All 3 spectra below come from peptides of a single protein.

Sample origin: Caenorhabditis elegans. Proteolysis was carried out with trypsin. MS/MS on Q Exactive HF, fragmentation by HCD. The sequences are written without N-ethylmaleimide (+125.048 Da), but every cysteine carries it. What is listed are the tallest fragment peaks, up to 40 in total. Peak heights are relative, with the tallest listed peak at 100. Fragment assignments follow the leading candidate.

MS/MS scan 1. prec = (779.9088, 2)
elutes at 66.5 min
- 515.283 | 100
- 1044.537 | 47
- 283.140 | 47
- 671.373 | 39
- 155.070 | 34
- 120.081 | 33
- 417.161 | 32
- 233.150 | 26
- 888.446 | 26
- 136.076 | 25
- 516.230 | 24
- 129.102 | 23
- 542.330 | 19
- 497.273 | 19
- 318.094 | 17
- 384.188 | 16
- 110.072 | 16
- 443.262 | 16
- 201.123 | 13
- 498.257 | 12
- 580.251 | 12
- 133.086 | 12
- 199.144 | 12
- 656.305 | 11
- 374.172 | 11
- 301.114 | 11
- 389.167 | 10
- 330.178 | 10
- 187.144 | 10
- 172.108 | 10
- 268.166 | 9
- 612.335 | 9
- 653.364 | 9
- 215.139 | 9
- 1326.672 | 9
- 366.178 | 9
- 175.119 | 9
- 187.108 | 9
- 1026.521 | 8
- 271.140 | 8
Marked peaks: 120.08 imm. F; 215.14 y2-H2O; 233.15 y2; 283.14 int. PGQ; 330.18 b2; 374.17 int. EPF; 384.19 int. PGQT; 443.26 b3; 497.27 y5-H2O; 498.26 y5-NH3; 515.28 y5; 542.33 b4; 653.36 b5-H2O; 656.31 int. PFEPGQ; 671.37 b5; 888.45 y8; 1026.52 b8-H2O; 1044.54 b8; 1326.67 b11
Candidates, best first:
  SK[GG]LVEPFEPGQTL 99%

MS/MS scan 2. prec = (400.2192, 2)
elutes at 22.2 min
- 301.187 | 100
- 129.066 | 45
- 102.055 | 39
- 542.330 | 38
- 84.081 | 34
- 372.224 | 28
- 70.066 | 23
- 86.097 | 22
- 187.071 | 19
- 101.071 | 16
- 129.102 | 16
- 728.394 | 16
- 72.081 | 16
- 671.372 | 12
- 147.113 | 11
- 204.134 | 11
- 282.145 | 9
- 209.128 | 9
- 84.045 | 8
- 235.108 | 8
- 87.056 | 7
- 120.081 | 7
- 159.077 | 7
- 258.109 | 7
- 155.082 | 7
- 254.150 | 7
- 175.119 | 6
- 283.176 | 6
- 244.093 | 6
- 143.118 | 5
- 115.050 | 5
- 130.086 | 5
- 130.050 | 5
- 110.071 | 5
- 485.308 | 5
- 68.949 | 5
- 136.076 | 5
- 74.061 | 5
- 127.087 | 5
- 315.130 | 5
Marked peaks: 70.07 imm. P; 84.05 imm. E-H2O; 84.08 imm. K-NH3; 86.10 imm. L/I; 101.07 a2; 102.06 imm. E; 127.09 int. PG-CO; 129.07 b2; 129.10 y1-H2O; 130.09 y1-NH3; 147.11 y1; 155.08 int. PG; 159.08 int. GE-CO; 187.07 int. GE; 204.13 y2; 244.09 int. GEG; 258.11 b3; 283.18 y3-H2O; 301.19 y3; 315.13 b4; 372.22 y4; 485.31 y5; 542.33 y6; 671.37 y7; 728.39 y8
Candidates, best first:
  AGEGLAPGK 99%

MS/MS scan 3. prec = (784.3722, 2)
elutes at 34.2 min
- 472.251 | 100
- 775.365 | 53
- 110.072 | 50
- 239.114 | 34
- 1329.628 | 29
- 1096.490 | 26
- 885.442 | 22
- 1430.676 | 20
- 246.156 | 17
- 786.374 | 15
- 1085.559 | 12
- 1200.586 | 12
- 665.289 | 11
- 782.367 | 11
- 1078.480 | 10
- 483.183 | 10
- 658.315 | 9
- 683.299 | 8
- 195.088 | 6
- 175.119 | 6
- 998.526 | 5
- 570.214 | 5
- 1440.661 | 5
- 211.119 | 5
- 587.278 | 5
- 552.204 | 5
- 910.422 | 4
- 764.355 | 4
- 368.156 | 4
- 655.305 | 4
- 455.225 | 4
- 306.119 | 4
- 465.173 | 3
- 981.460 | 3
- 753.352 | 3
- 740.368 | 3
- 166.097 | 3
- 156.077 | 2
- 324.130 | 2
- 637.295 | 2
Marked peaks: 110.07 imm. H; 175.12 y1; 211.12 a2; 239.11 b2; 246.16 y2; 368.16 b3; 455.23 y4-NH3; 465.17 b4-H2O; 472.25 y4; 483.18 b4; 552.20 b5-H2O; 570.21 b5; 587.28 y5; 655.31 a6; 658.32 y6; 665.29 b6-H2O; 683.30 b6; 764.36 b7-H2O; 775.37 parent-H2O++; 782.37 b7; 786.37 y7; 885.44 y8; 910.42 b8; 981.46 b9; 998.53 y9; 1078.48 b10-H2O; 1085.56 y10; 1096.49 b10; 1200.59 y11; 1329.63 y12; 1430.68 y13
Candidates, best first:
  HTEDSIVQADPEAR 99%

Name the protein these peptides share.
32 kDa GBP (lec-2, Q20684).

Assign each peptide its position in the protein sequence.
HTEDSIVQADPEAR (181-194), SKLVEPFEPGQTL (980-992), AGEGLAPGK (1122-1130).

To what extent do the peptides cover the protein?
Sequence coverage: 36/1245 residues, 3%.